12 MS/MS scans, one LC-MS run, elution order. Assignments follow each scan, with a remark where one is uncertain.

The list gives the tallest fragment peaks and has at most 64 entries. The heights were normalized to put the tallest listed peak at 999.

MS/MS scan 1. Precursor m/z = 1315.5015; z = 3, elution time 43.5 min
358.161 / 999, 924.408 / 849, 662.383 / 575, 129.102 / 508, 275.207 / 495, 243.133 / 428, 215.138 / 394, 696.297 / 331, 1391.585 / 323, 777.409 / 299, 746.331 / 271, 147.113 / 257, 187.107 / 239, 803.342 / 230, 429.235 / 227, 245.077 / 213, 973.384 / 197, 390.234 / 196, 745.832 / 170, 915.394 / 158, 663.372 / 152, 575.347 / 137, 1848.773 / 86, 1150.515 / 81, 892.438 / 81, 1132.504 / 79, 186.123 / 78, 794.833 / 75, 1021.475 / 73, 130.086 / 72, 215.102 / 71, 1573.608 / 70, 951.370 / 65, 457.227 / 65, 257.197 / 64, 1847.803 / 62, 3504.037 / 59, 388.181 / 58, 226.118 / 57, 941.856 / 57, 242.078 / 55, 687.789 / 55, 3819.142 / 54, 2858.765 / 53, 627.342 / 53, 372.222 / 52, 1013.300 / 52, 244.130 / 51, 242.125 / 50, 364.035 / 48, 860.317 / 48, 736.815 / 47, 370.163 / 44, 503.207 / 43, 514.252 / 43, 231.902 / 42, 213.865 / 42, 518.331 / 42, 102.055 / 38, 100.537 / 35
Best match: not identified

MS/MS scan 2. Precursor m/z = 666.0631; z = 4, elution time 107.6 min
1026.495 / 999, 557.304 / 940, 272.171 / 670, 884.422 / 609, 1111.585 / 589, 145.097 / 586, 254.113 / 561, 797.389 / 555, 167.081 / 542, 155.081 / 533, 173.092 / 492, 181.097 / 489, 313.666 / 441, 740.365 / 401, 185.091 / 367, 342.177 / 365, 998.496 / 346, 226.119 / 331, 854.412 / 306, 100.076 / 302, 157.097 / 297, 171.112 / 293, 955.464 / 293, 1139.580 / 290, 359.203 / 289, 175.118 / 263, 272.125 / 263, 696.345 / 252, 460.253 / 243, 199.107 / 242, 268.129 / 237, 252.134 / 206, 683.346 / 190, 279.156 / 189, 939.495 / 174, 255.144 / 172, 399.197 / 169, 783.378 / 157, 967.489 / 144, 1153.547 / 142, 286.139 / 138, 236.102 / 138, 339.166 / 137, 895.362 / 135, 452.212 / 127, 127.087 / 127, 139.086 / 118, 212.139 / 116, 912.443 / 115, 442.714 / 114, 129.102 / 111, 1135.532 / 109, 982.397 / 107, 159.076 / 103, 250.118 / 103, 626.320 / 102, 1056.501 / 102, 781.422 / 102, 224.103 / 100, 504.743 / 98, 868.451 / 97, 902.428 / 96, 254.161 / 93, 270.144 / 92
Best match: ATASPRPSSGNIPSSPTASGGGS[Phospho]PTSPR
Estimated probability: 99%
PTMs: phosphorylation on S23
Calculated monoisotopic mass: 2660.2192 Da
Precursor error: +1.6 ppm
Residues whose order the peaks leave open: A1-T2, A3-G10, P13-A18, G20-S23
Fragment ions:
mz,ion
145.097,a2
155.081,b2-H2O
157.097,internal SP-CO
159.076,internal AS
167.081,internal SP-H2O
171.112,internal PT-CO
173.092,b2
175.118,y1
181.097,internal PT-H2O
185.091,internal SP
199.107,internal PT
226.119,b3-H2O
252.134,internal PTA-H2O
254.113,internal PSS-H2O
254.161,y2-H2O
255.144,y2-NH3
268.129,internal SPT-H2O
270.144,internal PTA
272.125,internal PSS
272.171,y2
279.156,y5^2
286.139,internal SPT
313.666,y6-H3PO4^2
342.177,y3-NH3
359.203,y3
399.197,y9-H3PO4^2
442.714,y10-H3PO4^2
460.253,y4
504.743,b11-H2O^2
557.304,y5
626.320,y6-H3PO4
683.346,y7-H3PO4
740.365,y8-H3PO4
797.389,y9-H3PO4
884.422,y10-H3PO4
895.362,y9
912.443,b10
955.464,y11-H3PO4
982.397,y10
998.496,a11
1026.495,b11
1056.501,y12-H3PO4
1111.585,a12
1139.580,b12
1153.547,y13-H3PO4

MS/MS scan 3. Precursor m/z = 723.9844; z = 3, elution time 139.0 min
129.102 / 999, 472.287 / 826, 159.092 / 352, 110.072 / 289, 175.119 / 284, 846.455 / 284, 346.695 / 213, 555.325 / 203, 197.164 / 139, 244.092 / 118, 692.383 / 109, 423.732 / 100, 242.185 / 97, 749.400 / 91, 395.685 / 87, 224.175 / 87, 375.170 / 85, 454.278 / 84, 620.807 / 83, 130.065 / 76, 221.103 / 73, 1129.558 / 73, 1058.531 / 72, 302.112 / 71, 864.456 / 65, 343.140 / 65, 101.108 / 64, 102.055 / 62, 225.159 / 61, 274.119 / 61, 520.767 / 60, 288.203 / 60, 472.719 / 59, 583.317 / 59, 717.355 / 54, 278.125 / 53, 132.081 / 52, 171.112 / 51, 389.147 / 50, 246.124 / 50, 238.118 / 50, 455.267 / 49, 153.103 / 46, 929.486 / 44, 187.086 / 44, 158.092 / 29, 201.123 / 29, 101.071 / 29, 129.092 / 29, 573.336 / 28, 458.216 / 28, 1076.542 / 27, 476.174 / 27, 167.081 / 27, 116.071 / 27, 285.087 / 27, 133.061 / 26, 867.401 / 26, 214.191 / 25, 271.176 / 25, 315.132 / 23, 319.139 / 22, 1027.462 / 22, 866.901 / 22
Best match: KLSSWDQAET[Phospho]PGHT[Phospho]PSLR
Estimated probability: 95%
PTMs: phosphorylation on T10 and phosphorylation on T14
Calculated monoisotopic mass: 2168.9293 Da
Precursor error: +0.9 ppm
Residues whose order the peaks leave open: K1-L2, S3-D6, Q7-T10, P11-G12, H13-T14, P15-S16
Fragment ions:
mz,ion
101.071,immonium Q
101.108,a1
102.055,immonium E
110.072,immonium H
158.092,y1-NH3
159.092,immonium W
175.119,y1
201.123,internal LS
214.191,a2
224.175,b2-H2O
225.159,b2-NH3
242.185,b2
244.092,internal DQ
246.124,internal SW-CO
271.176,y2-NH3
274.119,internal SW
288.203,y2
302.112,internal WD
346.695,y6-H3PO4^2
389.147,internal SWD
395.685,y6^2
423.732,y8-H3PO4^2
454.278,y4-H2O
455.267,y4-NH3
472.287,y4
472.719,y8^2
476.174,internal SSWD
555.325,y5-H3PO4
692.383,y6-H3PO4
717.355,b6
749.400,y7-H3PO4
846.455,y8-H3PO4
1027.462,y9-H3PO4

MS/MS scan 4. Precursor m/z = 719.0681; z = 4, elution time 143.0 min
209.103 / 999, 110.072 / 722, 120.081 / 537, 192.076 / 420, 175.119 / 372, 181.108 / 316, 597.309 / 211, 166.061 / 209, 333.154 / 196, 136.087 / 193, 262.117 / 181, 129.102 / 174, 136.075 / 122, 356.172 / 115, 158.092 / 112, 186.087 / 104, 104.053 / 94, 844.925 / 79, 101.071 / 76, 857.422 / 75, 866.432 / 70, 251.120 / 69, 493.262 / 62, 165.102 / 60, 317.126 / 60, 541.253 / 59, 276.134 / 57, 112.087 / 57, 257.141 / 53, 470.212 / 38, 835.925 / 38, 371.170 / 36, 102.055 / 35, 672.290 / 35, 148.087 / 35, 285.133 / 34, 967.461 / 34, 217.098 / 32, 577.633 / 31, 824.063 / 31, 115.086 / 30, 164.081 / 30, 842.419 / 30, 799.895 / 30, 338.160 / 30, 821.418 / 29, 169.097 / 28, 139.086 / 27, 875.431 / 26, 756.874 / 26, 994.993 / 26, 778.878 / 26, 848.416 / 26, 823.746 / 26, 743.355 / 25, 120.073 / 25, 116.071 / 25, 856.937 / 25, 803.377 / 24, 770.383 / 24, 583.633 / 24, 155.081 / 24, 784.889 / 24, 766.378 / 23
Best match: AHFNAMFQPSS[Phospho]PTRRPGFS[Phospho]PTSHR
Estimated probability: 55%
Next best: AHFNAMFQPS[Phospho]SPTRRPGFS[Phospho]PTSHR - 15%; AHFNAMFQPS[Phospho]S[Phospho]PTRRPGFSPTSHR - 5%; another sequence or form - 25%
Same sequence; the site is what is uncertain.
Fragment ions (first sequence):
mz,ion
101.071,immonium Q
104.053,immonium M
110.072,immonium H
112.087,immonium R-NH3
120.081,immonium F
155.081,internal PG
158.092,y1-NH3
175.119,y1
181.108,a2
186.087,internal NA
209.103,b2
257.141,internal HF-CO
262.117,internal FN
276.134,internal FQ
285.133,internal HF
317.126,internal NAM
333.154,internal FNA
338.160,b3-H2O
356.172,b3
470.212,b4
541.253,b5
597.309,y5
672.290,b6
967.461,y9-H3PO4

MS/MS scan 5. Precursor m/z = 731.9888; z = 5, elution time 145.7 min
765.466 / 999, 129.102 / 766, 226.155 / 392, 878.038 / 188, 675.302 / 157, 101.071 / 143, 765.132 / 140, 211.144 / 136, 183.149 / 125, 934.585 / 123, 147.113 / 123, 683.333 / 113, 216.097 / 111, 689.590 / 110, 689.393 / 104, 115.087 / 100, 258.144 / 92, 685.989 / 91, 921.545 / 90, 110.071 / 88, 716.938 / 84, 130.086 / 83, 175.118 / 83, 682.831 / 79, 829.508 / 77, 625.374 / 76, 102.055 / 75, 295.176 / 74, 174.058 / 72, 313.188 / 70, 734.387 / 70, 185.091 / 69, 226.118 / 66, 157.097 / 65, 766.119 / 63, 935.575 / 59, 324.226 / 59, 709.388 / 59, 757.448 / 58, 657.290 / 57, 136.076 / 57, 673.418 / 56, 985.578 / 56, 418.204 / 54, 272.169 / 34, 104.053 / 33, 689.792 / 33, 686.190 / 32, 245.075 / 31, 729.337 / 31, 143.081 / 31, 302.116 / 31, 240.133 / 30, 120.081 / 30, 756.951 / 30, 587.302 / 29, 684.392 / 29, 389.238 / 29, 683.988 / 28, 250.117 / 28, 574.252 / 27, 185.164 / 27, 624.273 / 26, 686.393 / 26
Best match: SRSSSST[Phospho]PTS[Phospho]PKPLLQSPKPSLAARPVIPQKPR
Estimated probability: 30%
Next best: SRSSS[Phospho]STPTS[Phospho]PKPLLQSPKPSLAARPVIPQKPR - 20%; SRSSSS[Phospho]TPTS[Phospho]PKPLLQSPKPSLAARPVIPQKPR - 20%; another sequence or form - 30%
Same sequence; the site is what is uncertain.
Fragment ions (first sequence):
mz,ion
101.071,immonium Q
175.118,y1
272.169,y2
313.188,y5^2
324.226,internal PLL
418.204,b4
574.252,b6-H2O
625.374,y5
673.418,y12^2
675.302,b7-H3PO4
716.938,y13^2
756.951,y14-NH3^2
765.132,y21^3
765.466,y14^2
829.508,y15^2
878.038,y16^2
921.545,y17^2
934.585,y8
985.578,y18^2

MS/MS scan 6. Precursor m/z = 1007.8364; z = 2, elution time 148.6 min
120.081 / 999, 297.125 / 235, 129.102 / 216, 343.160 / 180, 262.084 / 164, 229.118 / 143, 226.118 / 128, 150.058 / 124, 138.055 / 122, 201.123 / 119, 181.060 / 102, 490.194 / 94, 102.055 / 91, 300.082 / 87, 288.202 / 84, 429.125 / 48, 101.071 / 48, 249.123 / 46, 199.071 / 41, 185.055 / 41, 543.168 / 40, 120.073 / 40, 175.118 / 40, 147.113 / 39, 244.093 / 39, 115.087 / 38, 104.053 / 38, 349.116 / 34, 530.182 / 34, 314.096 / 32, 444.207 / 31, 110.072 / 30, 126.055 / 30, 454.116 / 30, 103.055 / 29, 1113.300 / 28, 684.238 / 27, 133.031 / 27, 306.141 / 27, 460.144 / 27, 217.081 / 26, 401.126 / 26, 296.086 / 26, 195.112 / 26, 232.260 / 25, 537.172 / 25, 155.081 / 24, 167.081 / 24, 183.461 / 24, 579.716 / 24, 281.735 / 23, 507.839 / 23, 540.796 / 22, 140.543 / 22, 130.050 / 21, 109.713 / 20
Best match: VENM[Oxidation]SSNQDGNDS[Phospho]DEFM
Estimated probability: 55%
Next best: VENM[Oxidation]SS[Phospho]NQDGNDSDEFM - 25%; VENM[Oxidation]S[Phospho]SNQDGNDSDEFM - 10%
Same sequence; the site is what is uncertain.
Fragment ions (first sequence):
mz,ion
101.071,immonium Q
102.055,immonium E
104.053,immonium M
120.081,immonium F
150.058,y1
201.123,a2
229.118,b2
244.093,internal EN
262.084,internal NM[Oxidation]
297.125,y2
343.160,b3
349.116,internal NM[Oxidation]S
490.194,b4

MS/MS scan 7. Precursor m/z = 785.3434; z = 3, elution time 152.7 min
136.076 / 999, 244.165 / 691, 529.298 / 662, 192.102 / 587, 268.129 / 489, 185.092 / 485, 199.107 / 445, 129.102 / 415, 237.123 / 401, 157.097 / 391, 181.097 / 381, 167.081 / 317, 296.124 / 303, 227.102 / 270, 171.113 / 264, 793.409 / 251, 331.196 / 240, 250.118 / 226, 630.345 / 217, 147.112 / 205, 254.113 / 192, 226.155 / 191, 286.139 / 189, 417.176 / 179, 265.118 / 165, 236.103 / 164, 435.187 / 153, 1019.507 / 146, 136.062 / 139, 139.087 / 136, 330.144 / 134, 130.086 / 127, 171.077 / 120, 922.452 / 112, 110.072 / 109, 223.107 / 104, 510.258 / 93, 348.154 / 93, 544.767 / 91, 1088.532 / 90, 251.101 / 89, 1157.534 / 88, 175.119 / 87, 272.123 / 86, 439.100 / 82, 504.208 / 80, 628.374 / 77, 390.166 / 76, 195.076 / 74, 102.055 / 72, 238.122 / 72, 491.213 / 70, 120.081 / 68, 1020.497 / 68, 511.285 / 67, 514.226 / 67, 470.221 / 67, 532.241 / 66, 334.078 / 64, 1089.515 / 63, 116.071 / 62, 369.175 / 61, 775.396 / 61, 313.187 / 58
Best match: YTPTSPSYSPSS[Phospho]PEYTPTSPK
Estimated probability: 80%
Next best: YTPTS[Phospho]PSYSPSSPEYTPTSPK - 5%; YTPTSPSYSPS[Phospho]SPEYTPTSPK - 5%
Same sequence; the site is what is uncertain.
Fragment ions (first sequence):
mz,ion
102.055,immonium E
129.102,y1-H2O
130.086,y1-NH3
136.076,immonium Y
147.112,y1
157.097,y3-H2O^2
167.081,internal SP-H2O
171.113,internal TP-CO
181.097,internal TP-H2O
185.092,internal SP
199.107,internal TP
223.107,internal SY-CO
226.155,y2-H2O
227.102,internal PE
237.123,a2
244.165,y2
251.101,internal SY
254.113,internal SPS-H2O
265.118,b2
268.129,internal PTS-H2O
272.123,internal SPS
286.139,internal PTS
313.187,y3-H2O
330.144,internal PSY-H2O
331.196,y3
348.154,internal PSY
390.166,internal PEY
435.187,internal SPSY
470.221,internal PTSPS
491.213,internal PEYT
510.258,y9^2
511.285,y5-H2O
529.298,y5
532.241,b5-H2O
544.767,y10-H3PO4^2
630.345,y6
775.396,y7-H2O
793.409,y7
922.452,y8
1019.507,y9
1088.532,y10-H3PO4

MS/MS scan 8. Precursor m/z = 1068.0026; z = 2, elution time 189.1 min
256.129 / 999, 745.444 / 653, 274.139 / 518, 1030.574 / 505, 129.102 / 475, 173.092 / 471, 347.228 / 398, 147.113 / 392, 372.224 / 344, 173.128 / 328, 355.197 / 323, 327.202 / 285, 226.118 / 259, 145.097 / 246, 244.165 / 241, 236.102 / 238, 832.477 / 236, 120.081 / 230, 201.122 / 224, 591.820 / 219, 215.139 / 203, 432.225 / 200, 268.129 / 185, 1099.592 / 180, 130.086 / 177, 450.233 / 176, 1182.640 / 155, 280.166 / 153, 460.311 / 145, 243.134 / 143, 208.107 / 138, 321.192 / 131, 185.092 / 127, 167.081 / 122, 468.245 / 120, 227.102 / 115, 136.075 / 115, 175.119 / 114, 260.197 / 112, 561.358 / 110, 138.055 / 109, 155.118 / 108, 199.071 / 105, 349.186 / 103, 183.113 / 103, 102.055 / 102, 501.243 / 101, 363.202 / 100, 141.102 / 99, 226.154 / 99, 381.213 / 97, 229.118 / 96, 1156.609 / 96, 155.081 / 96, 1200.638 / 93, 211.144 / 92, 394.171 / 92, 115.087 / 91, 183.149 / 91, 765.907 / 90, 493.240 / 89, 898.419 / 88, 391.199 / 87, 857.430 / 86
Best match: TATVSS[Phospho]PLTS[Phospho]PTSPSTLSLK
Estimated probability: 65%
Next best: TATVS[Phospho]SPLTS[Phospho]PTSPSTLSLK - 30%
Same sequence; the site is what is uncertain.
Fragment ions (first sequence):
mz,ion
129.102,y1-H2O
130.086,y1-NH3
145.097,a2
147.113,y1
155.081,b2-H2O
167.081,internal SP-H2O
173.092,b2
173.128,internal TV-CO
183.113,internal TV-H2O
183.149,internal PL-CO
185.092,internal SP
201.122,internal TV
211.144,internal PL
215.139,internal LT
256.129,b3-H2O
260.197,y2
274.139,b3
347.228,y3
355.197,b4-H2O
460.311,y4
561.358,y5
745.444,y7
832.477,y8
1030.574,y10
1099.592,y11-H3PO4
1200.638,y12-H3PO4

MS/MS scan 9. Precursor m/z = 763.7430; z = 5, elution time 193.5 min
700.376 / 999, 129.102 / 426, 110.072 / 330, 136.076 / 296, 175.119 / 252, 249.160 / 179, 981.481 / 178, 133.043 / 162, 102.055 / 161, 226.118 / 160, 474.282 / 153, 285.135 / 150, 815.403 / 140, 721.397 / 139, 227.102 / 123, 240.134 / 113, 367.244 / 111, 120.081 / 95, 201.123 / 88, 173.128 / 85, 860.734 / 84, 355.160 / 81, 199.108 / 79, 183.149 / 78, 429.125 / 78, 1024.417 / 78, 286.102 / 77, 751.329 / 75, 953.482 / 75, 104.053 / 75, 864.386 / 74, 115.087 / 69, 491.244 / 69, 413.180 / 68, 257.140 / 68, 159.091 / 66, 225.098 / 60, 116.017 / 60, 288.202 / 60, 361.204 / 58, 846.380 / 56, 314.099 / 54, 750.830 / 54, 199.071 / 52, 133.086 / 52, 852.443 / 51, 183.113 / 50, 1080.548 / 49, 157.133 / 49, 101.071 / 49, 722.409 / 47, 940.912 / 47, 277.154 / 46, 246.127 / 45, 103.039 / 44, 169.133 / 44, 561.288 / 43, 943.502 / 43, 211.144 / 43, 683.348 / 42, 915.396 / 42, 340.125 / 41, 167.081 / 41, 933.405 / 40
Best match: LYFHSDTC[Carbamidomethyl]LPLRPQEMEVDS[Phospho]EDEKDPEWLR
Estimated probability: 90%
PTMs: carbamidomethylation on C8 and phosphorylation on S20
Calculated monoisotopic mass: 3813.6692 Da
Precursor error: +2.5 ppm
Residues whose order the peaks leave open: L1-Y2, F3-T7, L9-E23, P26-E27
Fragment ions:
mz,ion
101.071,immonium Q
102.055,immonium E
104.053,immonium M
110.072,immonium H
120.081,immonium F
133.043,immonium C(cam)
136.076,immonium Y
159.091,immonium W
175.119,y1
183.149,internal LP-CO
199.108,internal PE-CO
211.144,internal LP
225.098,internal HS
226.118,internal PQ
227.102,internal PE
249.160,a2
257.140,internal FH-CO
277.154,b2
285.135,internal FH
288.202,y2
340.125,internal HSD
355.160,internal PQE
367.244,internal PLR
413.180,internal PEW
474.282,y3
683.348,y5-NH3
700.376,y5
721.397,internal PLRPQE
750.830,y12-H3PO4^2
751.329,y12-H3PO4^2 M+1
815.403,y6
846.380,b7-H2O
864.386,b7
943.502,y7
1024.417,b8

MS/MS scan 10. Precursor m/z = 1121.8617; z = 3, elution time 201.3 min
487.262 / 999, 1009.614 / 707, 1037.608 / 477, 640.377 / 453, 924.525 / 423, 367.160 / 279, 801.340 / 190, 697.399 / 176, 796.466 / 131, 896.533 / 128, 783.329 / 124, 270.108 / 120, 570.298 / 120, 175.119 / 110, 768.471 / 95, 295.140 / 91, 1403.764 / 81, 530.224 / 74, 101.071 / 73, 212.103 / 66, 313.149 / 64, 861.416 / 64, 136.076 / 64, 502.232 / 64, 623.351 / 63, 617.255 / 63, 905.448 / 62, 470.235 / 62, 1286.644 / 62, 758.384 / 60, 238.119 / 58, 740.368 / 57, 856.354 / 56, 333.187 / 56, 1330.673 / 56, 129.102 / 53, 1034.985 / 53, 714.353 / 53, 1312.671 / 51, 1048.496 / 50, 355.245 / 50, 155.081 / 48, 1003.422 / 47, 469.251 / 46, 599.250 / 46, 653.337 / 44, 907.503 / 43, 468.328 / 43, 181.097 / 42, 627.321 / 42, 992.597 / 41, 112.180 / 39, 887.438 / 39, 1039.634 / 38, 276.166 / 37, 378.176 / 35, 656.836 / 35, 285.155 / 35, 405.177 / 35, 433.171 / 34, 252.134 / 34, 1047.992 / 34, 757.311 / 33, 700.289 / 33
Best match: RVVLGDGVQLPPGDYSTT[Phospho]PGGTLFSTT[Phospho]PGGTR
Estimated probability: 45%
Next best: RVVLGDGVQLPPGDYS[Phospho]TTPGGTLFSTT[Phospho]PGGTR - 20%; RVVLGDGVQLPPGDYST[Phospho]TPGGTLFSTT[Phospho]PGGTR - 15%; RVVLGDGVQLPPGDY[Phospho]STTPGGTLFSTT[Phospho]PGGTR - 10%; another sequence or form - 10%
Same sequence; the site is what is uncertain.
Fragment ions (first sequence):
mz,ion
101.071,immonium Q
136.076,immonium Y
155.081,internal PG
175.119,y1
212.103,internal PGG
252.134,internal PPG
270.108,internal PGD
276.166,y2
285.155,internal GVQ
313.149,internal PGGT
333.187,y3
355.245,b3
367.160,internal PPGD
433.171,internal PGDY
468.328,b4
469.251,y5-H2O
470.235,y5-NH3
487.262,y5
530.224,internal PPGDY
570.298,y6-H3PO4
617.255,internal PPGDYS
623.351,b6-NH3
640.377,b6
697.399,b7
758.384,y8-H3PO4
768.471,a8
796.466,b8
856.354,y8
896.533,a9
905.448,y9-H3PO4
907.503,b9-NH3
924.525,b9
1003.422,y9
1009.614,a10
1037.608,b10
1330.673,y14-H3PO4
1403.764,b14

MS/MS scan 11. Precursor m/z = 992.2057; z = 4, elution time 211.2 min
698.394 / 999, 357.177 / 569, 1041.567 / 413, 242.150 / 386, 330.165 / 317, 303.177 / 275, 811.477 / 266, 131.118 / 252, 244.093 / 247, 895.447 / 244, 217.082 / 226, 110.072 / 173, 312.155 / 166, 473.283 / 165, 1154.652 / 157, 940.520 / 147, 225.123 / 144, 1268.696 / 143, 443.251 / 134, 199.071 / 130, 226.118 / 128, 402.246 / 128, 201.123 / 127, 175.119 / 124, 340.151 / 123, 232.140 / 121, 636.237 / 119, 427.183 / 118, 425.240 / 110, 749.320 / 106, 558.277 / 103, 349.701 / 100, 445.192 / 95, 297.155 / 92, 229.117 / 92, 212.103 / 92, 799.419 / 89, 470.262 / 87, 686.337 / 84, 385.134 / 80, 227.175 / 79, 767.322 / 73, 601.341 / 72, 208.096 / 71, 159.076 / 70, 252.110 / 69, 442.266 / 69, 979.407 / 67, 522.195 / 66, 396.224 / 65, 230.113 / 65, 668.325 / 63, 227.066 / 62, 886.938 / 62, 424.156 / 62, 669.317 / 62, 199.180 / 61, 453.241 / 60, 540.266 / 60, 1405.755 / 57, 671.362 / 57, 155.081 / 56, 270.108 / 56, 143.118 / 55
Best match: none found

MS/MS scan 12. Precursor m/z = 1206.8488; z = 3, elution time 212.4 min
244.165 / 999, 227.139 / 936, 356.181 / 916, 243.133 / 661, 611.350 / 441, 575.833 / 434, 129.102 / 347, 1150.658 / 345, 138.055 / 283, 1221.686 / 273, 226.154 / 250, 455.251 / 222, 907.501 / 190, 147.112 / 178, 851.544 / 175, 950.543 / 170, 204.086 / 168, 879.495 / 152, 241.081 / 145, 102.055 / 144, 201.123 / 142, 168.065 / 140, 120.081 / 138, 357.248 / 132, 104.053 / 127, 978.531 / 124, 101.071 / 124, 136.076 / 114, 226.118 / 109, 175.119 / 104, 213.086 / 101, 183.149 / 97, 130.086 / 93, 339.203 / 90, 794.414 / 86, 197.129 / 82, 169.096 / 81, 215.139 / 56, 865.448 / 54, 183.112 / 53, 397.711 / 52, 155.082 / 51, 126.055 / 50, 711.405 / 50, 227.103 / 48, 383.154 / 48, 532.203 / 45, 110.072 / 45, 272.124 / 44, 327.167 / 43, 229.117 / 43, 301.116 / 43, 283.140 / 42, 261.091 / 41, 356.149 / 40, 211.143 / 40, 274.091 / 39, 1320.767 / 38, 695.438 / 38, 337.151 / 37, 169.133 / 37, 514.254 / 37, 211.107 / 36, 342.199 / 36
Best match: [Acetyl]-ALEVGDMEDGQLS[Phospho]DSDS[Phospho]DMTVAPSDRPLQLPK
Estimated probability: 35%
Next best: [Acetyl]-ALEVGDMEDGQLSDS[Phospho]DS[Phospho]DMTVAPSDRPLQLPK - 25%; [Acetyl]-ALEVGDMEDGQLS[Phospho]DS[Phospho]DSDMTVAPSDRPLQLPK - 25%; another sequence or form - 15%
Same sequence; the site is what is uncertain.
Fragment ions (first sequence):
mz,ion
101.071,immonium Q
102.055,immonium E
104.053,immonium M
129.102,y1-H2O
130.086,y1-NH3
147.112,y1
169.096,internal AP
183.112,internal TV-H2O
183.149,internal PL-CO
201.123,internal TV
211.107,internal EV-H2O
211.143,internal PL
215.139,internal LE-CO
226.154,y2-H2O
227.139,b2
229.117,internal EV
243.133,internal LE
244.165,y2
261.091,internal ME
272.124,internal VGD
301.116,internal DGQ
339.203,internal PLQ
342.199,internal LEV
356.181,b3
357.248,y3
455.251,b4
575.833,y10^2
611.350,y11^2
695.438,y6
711.405,y13^2
851.544,y7
1150.658,y10
1221.686,y11
1320.767,y12

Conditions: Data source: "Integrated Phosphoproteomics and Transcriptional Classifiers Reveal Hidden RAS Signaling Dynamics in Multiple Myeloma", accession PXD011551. Species sampled: Homo sapiens. Cells lysed in guanidine HCl, trypsin digested, desalted on C18, phosphopeptides enriched by Fe3+-IMAC; nanoLC 3.5 h gradient on C18, Q Exactive Plus, data-dependent HCD, label-free. Conditions of this sample: health: multiple myeloma; strain: MM.1S; extract: phosphopeptide enrichment (Fe3+-IMAC). The sample was digested using trypsin. Data were collected with HCD fragmentation on Q Exactive Plus.